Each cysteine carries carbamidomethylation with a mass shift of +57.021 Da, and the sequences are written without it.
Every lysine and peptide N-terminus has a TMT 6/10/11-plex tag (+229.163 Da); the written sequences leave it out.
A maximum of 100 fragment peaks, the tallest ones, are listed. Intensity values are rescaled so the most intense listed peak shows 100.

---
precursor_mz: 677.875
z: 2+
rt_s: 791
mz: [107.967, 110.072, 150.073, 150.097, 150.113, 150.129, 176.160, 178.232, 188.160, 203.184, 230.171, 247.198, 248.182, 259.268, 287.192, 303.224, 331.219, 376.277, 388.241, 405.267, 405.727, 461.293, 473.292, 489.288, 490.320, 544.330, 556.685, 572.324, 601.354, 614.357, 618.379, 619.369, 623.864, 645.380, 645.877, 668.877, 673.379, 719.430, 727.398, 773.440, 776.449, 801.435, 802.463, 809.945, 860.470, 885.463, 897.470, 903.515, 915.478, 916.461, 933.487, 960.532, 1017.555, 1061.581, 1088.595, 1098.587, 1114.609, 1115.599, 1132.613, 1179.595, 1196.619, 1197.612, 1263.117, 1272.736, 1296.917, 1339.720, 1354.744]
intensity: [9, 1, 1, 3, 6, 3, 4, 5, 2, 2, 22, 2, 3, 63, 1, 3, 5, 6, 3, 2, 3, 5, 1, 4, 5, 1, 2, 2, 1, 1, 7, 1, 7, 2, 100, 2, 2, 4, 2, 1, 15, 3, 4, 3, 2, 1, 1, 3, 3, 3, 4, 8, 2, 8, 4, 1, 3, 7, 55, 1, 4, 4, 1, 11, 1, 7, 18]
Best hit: TGTM[Oxidation]TQNK
Confidence in the match: 0.90
Molecular formula: C50[13C]8H101N13[15N]2O19S
Monoisotopic mass: 1353.7328 Da
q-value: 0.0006
Source protein: Calcium-transporting ATPase (yloB, O34431)
Stretches of unproven order: none
Interpreted peaks: 645.877 = precursor-64(2+); 230.171 = tag ion; 1354.744 = precursor; 960.532 = y7-64; 618.379 = y3; 376.277 = y1; 461.293 = a3; 490.320 = y2; 331.219 = b1; 802.463 = y5-64; 719.430 = y4; 489.288 = b3; 915.478 = b7-64; 303.224 = a1; 801.435 = b6-64; 388.241 = b2; 903.515 = y6-64; 572.324 = b4-64; 673.379 = b5-64; 668.877 = precursor-18(2+); 601.354 = y3-17; 473.292 = y2-17

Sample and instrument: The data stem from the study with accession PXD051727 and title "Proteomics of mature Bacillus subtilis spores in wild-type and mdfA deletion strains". Organism(s): Bacillus subtilis PY79. Proteins were proteolysed with trypsin. Instrument of acquisition: Orbitrap Fusion.